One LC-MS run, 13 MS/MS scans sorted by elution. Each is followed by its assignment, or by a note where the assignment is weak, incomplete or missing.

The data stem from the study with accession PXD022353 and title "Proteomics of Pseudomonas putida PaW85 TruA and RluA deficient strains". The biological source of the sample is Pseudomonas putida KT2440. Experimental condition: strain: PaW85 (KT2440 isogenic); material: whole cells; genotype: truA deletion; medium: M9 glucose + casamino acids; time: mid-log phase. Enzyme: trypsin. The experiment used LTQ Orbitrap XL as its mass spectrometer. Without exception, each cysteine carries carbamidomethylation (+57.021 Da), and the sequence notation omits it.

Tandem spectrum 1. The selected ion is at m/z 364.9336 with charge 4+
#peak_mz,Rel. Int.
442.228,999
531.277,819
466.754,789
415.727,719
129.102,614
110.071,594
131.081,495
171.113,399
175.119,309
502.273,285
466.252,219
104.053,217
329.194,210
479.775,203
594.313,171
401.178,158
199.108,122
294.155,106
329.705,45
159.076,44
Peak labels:
175.119  y1+
329.705  y5++
415.727  y7++
479.775  y8++
594.313  y10++
442.228  y11+++
104.053  M immonium
110.071  H immonium
Candidate: MHNDKGDRVVER at M+1
Conf.: 99%

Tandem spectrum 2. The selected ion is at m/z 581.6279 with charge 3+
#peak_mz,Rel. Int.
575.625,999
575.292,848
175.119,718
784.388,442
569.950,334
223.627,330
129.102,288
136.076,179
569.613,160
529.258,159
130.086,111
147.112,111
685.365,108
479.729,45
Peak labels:
175.119  y1+
223.627  y3++
479.729  y7++
529.258  y8++
685.365  b6+
784.388  b13++
575.292  precursor-H2O+++
575.625  precursor-NH3+++
136.076  Y immonium
Candidate: QALRSEVPHYDRDR at M+1
Conf.: 80%

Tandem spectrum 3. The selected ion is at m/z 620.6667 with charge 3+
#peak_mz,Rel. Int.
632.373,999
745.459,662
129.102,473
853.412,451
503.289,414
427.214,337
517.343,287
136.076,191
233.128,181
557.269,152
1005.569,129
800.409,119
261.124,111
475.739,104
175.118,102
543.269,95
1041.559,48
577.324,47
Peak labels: no assignments
Candidate: no confident match

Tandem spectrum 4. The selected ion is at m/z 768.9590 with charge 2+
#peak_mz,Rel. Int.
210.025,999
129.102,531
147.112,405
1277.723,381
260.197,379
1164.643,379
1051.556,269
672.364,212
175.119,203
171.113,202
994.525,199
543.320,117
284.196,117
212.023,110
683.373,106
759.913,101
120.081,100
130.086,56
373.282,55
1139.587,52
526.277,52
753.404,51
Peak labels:
147.112  y1+
260.197  y2+
373.282  y3+
171.113  b2+
994.525  b9+
1051.556  b10+
526.277  b10++
1164.643  b11+
1277.723  b12+
129.102  y1-H2O+
130.086  y1-NH3+
284.196  int GII
Candidate: VAEVRPQVN(deam)GIILK
Conf.: 85%
Close rivals: VAEVRPQ(deam)VNGIILK, probability 5%

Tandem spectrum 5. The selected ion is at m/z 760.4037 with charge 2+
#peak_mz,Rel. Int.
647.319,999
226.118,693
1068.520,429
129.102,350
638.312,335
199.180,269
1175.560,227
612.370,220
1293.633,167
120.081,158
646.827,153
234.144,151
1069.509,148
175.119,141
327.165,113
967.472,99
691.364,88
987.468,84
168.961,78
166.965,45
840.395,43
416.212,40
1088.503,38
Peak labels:
234.144  y2+
691.364  y7+
967.472  y9+
1068.520  y10+
1293.633  y12+
647.319  y12++
129.102  y1-H2O+
638.312  y12-H2O++
199.180  a2+
226.118  int PQ
327.165  int PQT
120.081  F immonium
Candidate: LLPQTFEGGTLQ(deam)SK
Conf.: 60%
Close rivals: LLPQTFEGGTIQ(deam)SK, probability 25%

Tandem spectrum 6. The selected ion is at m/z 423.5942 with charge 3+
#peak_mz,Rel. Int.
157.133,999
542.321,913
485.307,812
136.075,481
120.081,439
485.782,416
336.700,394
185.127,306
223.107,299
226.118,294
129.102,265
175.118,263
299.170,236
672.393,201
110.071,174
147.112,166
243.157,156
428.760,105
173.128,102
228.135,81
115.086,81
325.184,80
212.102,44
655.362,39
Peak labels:
175.118  y1+
672.393  y5+
336.700  y5++
428.760  y7++
485.782  y8++
542.321  y9++
185.127  b2+
655.362  y5-NH3+
157.133  a2+
228.135  int LN
299.170  int LNA
120.081  F immonium
Candidate: AILNALPPFRR at M+1
Conf.: 99%

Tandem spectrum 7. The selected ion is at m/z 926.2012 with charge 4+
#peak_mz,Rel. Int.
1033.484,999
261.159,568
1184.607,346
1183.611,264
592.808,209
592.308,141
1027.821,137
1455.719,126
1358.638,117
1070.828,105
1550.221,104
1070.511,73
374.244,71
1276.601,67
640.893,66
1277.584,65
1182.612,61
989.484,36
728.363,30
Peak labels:
1455.719  y14+
728.363  y14++
989.484  y18++
1276.601  y23++
1033.484  y28+++
261.159  b2+
374.244  b3+
Candidate: IFITQPGTQYAETCIAYCKPGEEKPDDTAVGLK at M+1
Conf.: 55%

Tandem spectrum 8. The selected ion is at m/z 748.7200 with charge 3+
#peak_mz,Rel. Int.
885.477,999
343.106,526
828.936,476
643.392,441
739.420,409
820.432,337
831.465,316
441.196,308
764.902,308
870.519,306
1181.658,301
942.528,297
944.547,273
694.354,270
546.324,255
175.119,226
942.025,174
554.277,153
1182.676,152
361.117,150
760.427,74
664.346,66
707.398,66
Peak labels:
175.119  y1+
643.392  y7+
942.528  y10+
707.398  y14++
764.902  y15++
828.936  y16++
885.477  y17++
942.025  y18++
361.117  b3+
820.432  y16-NH3++
343.106  b3-H2O+
Candidate: EACILQDSDRLDAIGAVGIAR at M+1
Conf.: 90%

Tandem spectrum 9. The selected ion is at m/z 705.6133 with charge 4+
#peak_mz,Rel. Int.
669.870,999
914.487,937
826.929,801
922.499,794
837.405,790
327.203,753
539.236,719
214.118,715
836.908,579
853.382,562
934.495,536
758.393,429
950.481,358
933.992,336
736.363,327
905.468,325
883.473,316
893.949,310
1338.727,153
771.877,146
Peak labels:
914.487  y8+
1338.727  y12+
669.870  y12++
826.929  y15++
883.473  y16++
933.992  y17++
539.236  b4+
934.495  y17++ isotope
Candidate: HCQLWQVTIDQAPQAKPLESLAER at M+1
Conf.: 90%

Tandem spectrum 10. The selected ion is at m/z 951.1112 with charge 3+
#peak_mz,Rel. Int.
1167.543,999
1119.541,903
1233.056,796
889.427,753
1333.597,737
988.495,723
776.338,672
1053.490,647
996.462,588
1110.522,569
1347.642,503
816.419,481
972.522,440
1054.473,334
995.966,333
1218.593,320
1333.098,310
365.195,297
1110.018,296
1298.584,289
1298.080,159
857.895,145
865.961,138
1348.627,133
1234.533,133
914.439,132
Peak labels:
857.895  y15++
914.439  y16++
995.966  y17++
1053.490  y18++
1110.018  y19++
1167.543  y20++
1233.056  y21++
1333.098  y23++
996.462  y17++ isotope
1110.522  y19++ isotope
1333.597  y23++ isotope
Candidate: LAAEMDLDYLAVSFPRDASDMEYAR at M+2
Conf.: 90%

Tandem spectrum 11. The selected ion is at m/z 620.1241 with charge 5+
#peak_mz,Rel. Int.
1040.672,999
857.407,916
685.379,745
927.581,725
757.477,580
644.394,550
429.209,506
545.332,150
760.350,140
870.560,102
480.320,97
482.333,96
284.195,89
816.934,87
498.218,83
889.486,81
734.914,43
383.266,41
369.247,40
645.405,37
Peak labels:
760.350  y7+
857.407  y8+
429.209  y8++
284.195  b3+
480.320  b5+
369.247  int VIGV
498.218  int PEGVD
Candidate: LGIPVIGVVDTNSSPEGVDYIIPGNDDAIR at M+1
Conf.: 60%

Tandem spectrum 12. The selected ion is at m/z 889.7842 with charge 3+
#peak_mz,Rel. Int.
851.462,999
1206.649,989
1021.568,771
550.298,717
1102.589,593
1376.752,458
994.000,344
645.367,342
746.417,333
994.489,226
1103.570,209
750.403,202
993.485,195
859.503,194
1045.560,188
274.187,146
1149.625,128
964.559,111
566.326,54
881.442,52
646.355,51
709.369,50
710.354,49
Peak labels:
274.187  y2+
550.298  y4+
851.462  y7+
1021.568  y9+
1149.625  y10+
1206.649  y11+
1376.752  y13+
709.369  b8-H2O+
881.442  b10-H2O+
Candidate: QNGGTLGVATMCVGLGQGITTVFERV at M+2
Conf.: 70%
Close rivals: QN(deam)GGTLGVATMCVGLGQGITTVFERV at M+1, probability 15%

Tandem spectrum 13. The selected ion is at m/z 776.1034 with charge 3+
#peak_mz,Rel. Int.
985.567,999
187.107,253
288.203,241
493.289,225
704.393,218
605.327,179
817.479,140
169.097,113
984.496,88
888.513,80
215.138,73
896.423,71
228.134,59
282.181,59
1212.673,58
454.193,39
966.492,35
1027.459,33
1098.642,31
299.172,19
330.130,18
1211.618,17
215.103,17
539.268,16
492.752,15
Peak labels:
288.203  y2+
605.327  y5+
704.393  y6+
817.479  y7+
888.513  y8+
985.567  y9+
493.289  y9++
1098.642  y10+
454.193  b5-H2O+
896.423  b9-NH3+
215.138  a2+
169.097  int PA
187.107  int VS
228.134  int LN
282.181  int LPA
299.172  int GLQ
Candidate: EIDGGLQTVSLNLPAIVTTDLR at M+1
Conf.: 80%